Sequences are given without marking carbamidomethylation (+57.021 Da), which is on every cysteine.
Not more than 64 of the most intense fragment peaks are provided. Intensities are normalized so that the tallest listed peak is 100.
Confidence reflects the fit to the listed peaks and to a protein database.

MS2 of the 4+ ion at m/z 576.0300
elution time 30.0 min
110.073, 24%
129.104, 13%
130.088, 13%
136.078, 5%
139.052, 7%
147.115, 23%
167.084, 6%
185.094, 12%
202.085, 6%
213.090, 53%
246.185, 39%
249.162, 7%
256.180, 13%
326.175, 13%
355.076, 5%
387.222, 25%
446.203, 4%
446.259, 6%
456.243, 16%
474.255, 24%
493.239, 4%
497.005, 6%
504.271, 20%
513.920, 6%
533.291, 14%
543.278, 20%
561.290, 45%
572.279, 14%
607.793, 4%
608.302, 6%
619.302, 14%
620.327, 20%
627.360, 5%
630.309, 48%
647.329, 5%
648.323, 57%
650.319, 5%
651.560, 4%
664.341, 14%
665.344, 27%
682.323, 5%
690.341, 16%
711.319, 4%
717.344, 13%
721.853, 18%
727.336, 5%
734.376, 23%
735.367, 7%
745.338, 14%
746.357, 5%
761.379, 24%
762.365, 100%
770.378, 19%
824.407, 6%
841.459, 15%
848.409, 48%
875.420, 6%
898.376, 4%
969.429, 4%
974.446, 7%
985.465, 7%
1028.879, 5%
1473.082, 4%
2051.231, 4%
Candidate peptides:
1) RVMSSSNPDLAGTHSAADEEVK, very strong
Chemical formula: C93H153N29O37S; Calculated mass: 2300.0703 Da; Precursor mass error: +8.9 ppm; Explained intensity: 83%; Bond coverage: 19 of 21; From protein: Dedicator of cytokinesis protein 8 (DOCK8, Q8NF50); Protein positions: 899-920; Taxon: Homo sapiens; Precursor neutral mass: 2300.091 Da
Labelled peaks:
ion	m/z
H immonium	110.073
y1-H2O	129.104
y1-NH3	130.088
y1	147.115
internal PD-CO	185.094
internal SN	202.085
internal PD	213.090
y2	246.185
b2	256.180
internal PDL	326.175
b3	387.222
a4	446.259
b4-H2O	456.243
b4	474.255
y9^2+	493.239
y4	504.271
y15^3+	513.920
a5	533.291
b5-H2O	543.278
b5	561.290
y11^2+	572.279
y12^2+	607.793
b12^2+	608.302
y5	619.302
a6	620.327
b6-H2O	630.309
b6	648.323
b13-NH3^2+	650.319
y13^2+	664.341
y6	690.341
y14^2+	721.853
a7	734.376
b7-NH3	745.338
y7	761.379
b7	762.365
y15^2+	770.378
y8	848.409
b9	974.446
y9	985.465

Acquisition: Organism of origin: Homo sapiens. Spectra were acquired by HCD fragmentation.